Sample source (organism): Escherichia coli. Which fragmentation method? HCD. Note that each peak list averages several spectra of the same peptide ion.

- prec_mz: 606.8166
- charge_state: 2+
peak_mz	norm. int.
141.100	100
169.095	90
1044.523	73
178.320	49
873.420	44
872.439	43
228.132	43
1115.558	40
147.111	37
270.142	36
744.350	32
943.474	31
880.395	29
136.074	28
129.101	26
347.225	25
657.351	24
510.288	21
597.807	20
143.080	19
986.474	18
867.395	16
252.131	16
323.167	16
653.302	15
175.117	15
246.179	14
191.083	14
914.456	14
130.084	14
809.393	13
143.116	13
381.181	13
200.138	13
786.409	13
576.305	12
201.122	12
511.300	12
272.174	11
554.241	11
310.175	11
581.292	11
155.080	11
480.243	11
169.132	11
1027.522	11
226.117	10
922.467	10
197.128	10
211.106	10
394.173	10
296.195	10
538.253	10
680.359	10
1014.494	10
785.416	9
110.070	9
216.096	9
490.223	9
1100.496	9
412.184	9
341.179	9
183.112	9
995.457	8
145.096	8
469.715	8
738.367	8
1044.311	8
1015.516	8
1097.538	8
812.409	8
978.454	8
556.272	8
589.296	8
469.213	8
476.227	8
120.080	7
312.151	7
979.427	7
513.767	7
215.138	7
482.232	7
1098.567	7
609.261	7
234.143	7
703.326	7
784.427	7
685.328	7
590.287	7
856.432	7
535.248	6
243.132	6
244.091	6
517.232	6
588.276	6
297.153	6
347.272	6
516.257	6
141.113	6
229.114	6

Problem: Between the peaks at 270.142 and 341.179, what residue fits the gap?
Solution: Observed 71.037, residue mass 71.037, matched to alanine (A).

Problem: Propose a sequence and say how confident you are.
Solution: PATASQFYTVK - high, 99%

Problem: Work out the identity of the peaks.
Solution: F immonium 120.08, y1-H2O 129.10, y1-NH3 130.08, Y immonium 136.07, a2 141.10, y1 147.11, b2 169.10, int TV-H2O 183.11, int TV 201.12, int SQ 216.10, y2 246.18, b3-H2O 252.13, b3 270.14, b4-H2O 323.17, b4 341.18, y3 347.23, int FYT-H2O 394.17, int FYT 412.18, y4 510.29, y4 13C 511.30, y9-H2O²⁺ 513.77, b6-H2O 538.25, b6 556.27, precursor-H2O²⁺ 597.81, y5 657.35, b7-H2O 685.33, b7 703.33, y6 785.42, y7 872.44, y8 943.47, y9 1044.52, y10-H2O 1097.54, y10 1115.56

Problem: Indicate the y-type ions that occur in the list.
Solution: y1, y2, y3, y4, y5, y6, y7, y8, y9 and y10.

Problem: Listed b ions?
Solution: b2, b3, b4, b6 and b7.